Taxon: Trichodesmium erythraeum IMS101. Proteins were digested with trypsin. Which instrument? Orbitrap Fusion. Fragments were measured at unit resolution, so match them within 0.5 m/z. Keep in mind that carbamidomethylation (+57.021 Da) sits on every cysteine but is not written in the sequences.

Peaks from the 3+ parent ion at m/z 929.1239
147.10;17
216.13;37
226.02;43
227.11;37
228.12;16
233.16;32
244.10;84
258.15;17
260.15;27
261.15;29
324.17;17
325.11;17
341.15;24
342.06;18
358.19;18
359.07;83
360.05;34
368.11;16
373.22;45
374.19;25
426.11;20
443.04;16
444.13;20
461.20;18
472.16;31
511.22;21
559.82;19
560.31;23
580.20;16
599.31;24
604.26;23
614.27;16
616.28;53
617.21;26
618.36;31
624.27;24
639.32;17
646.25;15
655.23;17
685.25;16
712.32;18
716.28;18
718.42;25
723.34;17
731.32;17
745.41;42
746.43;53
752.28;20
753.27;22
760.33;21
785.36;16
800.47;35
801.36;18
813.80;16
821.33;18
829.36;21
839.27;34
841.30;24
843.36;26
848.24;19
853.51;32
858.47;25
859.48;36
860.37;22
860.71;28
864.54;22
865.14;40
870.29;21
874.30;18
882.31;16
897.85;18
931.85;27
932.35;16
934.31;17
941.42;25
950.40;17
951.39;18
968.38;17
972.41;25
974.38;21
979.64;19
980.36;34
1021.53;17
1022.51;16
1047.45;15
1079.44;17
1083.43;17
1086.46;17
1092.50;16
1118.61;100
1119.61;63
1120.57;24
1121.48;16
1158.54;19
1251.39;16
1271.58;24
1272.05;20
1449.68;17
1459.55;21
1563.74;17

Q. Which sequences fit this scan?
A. NEDILDEHEKLSEDPYIEGWLLK (confident, 99%)

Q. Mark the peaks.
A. 147.10 = y1 | 216.13 = a2 | 226.02 = b2-H2O | 244.10 = b2 | 260.15 = y2 | 359.07 = b3 | 373.22 = y3 | 444.13 = a4 | 472.16 = b4 | 511.22 = y8^2 | 559.82 = y9^2 | 599.31 = y5-NH3 | 616.28 = y5 | 617.21 = y5 M+1 | 712.32 = b12^2 | 745.41 = y6 | 829.36 = b7 | 858.47 = y7 | 1021.53 = y8 | 1118.61 = y9 | 1119.61 = y9 M+1 | 1271.58 = y21^2 | 1449.68 = y12

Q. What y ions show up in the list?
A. y1, y2, y3, y5, y6, y7, y8, y9, y12 and y21.

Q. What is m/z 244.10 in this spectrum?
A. The ion at m/z 244.10 is b2, corresponding to the first 2 residues (NE), charge 1+.

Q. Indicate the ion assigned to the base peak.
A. m/z 1118.61 represents y9, namely the last 9 residues (PYIEGWLLK), charge 1+.